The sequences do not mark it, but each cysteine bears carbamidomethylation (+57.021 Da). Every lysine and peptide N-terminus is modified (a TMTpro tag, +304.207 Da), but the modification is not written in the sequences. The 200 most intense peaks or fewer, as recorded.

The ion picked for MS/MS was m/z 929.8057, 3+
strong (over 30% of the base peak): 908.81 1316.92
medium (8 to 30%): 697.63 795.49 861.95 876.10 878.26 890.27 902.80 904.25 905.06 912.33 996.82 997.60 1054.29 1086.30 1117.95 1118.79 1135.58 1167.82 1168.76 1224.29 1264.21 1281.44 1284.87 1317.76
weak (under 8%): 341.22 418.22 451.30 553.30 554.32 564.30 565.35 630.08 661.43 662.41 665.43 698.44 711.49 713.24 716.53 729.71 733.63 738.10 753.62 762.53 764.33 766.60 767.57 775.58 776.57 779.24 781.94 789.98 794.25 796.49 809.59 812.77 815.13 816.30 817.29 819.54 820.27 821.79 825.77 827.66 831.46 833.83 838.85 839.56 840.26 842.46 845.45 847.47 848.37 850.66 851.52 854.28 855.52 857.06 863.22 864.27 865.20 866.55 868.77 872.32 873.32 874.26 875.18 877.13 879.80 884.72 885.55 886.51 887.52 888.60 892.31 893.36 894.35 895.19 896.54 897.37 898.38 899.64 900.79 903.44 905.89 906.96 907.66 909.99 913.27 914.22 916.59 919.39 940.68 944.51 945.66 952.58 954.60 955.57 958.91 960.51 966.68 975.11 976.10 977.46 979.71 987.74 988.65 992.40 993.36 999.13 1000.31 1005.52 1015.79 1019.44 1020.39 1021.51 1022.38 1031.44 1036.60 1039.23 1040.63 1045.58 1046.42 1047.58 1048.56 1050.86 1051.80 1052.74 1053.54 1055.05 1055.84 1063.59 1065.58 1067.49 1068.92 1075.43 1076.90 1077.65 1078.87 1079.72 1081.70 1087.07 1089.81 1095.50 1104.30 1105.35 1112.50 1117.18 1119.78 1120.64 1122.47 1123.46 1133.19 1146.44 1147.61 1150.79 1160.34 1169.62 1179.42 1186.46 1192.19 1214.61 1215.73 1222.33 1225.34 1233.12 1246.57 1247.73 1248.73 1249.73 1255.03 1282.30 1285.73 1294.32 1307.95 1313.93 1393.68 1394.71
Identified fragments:
b1: 418.22
y5: 553.30
y12++ or b9++: 697.63
y7: 795.49
y7 isotope: 796.49
y15-H2O++: 876.10
b5: 904.25
b5 isotope: 905.06
y8: 908.81
y8 isotope: 909.99
b14++: 996.82
b6: 1019.44
b16++: 1117.95
b17++: 1167.82
b18++: 1224.29
b19++: 1281.44
b20++: 1316.92
b9: 1393.68
y12: 1394.71
Best hit: IM[+15.9949]PLEDMNEFTTHILEVINAH (confidence 98%)
Formula: C117[13C]7H196N28[15N]2O38S2
Precursor error: +0.3 ppm
Matched intensity: 27%
Cleavages seen: 11 of 20
Source protein: Replication protein A 32 kDa subunit (RPA2, P15927)
Location: 146-166
Cleavage: one end was not made by the enzyme

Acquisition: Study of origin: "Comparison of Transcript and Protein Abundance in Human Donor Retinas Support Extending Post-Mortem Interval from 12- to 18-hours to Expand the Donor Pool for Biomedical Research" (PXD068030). The sample was sourced from Homo sapiens. The proteins underwent trypsin digestion. The mass spectrometer used was Orbitrap Eclipse, with CID as the fragmentation method. Expect fragment mass errors of up to 0.5 m/z.